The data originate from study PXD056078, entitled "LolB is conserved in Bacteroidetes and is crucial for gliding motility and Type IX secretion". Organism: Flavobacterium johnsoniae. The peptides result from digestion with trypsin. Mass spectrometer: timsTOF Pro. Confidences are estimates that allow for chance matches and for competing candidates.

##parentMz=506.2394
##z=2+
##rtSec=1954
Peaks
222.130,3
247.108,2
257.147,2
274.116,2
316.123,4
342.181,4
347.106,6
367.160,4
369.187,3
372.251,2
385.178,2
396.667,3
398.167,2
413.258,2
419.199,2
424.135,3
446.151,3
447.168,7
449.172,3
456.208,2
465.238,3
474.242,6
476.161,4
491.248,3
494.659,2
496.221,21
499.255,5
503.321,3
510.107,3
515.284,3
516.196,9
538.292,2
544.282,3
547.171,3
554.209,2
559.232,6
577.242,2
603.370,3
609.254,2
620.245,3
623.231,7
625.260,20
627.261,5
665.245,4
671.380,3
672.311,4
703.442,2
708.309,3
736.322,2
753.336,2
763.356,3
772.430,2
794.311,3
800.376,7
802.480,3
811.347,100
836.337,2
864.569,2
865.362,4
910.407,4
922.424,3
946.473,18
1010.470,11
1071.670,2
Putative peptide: TVWEMSMK (prob. 98%)
Monoisotopic mass: 1010.4565 Da; Mass error: +7.6 ppm; Matched intensity: 44%; Backbone bonds with an ion: 5 of 7; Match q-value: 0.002
Annotation:
811.347 y6
496.221 y4
625.260 y5
447.168 internal WEM
865.362 b7
910.407 y7
369.187 b3-18
794.311 y6-17